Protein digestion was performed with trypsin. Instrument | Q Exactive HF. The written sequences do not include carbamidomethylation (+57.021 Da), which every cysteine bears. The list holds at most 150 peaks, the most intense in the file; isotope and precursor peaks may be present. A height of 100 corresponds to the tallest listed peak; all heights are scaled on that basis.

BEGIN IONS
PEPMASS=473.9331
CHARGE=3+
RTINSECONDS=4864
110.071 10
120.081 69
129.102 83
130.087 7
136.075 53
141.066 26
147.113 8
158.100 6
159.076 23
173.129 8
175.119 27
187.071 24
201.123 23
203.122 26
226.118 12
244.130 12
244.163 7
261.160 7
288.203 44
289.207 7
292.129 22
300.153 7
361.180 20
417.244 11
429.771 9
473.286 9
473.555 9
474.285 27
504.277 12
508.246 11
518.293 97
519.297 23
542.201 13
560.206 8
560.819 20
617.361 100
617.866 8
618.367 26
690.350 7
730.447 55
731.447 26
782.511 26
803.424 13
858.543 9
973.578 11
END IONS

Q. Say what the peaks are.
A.
120.081,imm. F
159.076,a2
173.129,internal VT-CO
175.119,y1
187.071,b2
201.123,internal VT
244.130,internal N[Deamidated]K
261.160,internal LF
288.203,y2
289.207,y2 13C
300.153,b3
417.244,y3
429.771,y7^2+
504.277,internal LFN[Deamidated]K
518.293,y4
519.297,y4 13C
560.819,y9^2+
617.361,y5
618.367,y5 13C
690.350,b6
730.447,y6
731.447,y6 13C
803.424,b7
858.543,y7
973.578,y8

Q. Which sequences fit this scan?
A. AN[Deamidated]LFN[Deamidated]KLVTELR
Match probability: 98%

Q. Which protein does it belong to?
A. Apolipoprotein B-100 (APOB, P04114), residues 345 to 356.